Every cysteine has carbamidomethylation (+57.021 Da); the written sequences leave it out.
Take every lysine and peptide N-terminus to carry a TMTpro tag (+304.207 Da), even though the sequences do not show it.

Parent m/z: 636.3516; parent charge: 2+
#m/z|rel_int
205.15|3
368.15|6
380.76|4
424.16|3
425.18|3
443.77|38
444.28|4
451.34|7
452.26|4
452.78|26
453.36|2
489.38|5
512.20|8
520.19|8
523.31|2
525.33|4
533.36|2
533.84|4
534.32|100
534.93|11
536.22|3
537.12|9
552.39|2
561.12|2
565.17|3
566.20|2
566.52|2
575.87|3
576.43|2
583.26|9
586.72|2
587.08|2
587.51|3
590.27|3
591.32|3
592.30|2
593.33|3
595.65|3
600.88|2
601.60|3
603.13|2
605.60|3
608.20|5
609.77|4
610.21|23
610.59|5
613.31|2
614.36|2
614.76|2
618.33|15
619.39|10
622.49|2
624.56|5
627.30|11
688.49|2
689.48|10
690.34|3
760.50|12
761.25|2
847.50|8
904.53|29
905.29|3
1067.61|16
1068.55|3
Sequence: AITVASGYW, 0.99
Modifications: only the fixed ones; Elemental formula: C54[13C]7H91N11[15N]2O16; Backbone bonds with an ion: 7 of 8; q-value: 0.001; Residues whose order the peaks leave open: A1-I2
Annotated peaks:
b_7: 904.53
b_8: 1067.61
b_5: 760.50
prec-H2O++: 627.30
b_4: 689.48
y_5: 583.26
b_6: 847.50
y_4: 512.20
y_2: 368.15
b_2: 489.38
y_5-H2O: 565.17
b_8 iso1: 1068.55
b_3: 590.27
y_1: 205.15
y_3: 425.18
b_4 iso1: 690.34

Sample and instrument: The sample was sourced from Streptomyces formicae. Experimental condition: material: whole-cell biomass; medium: SFM agar; time: 5 days growth. Proteolysis was carried out with trypsin. Instrument: Orbitrap Eclipse, CID. Fragment masses are of low resolution, good to about 0.5 m/z.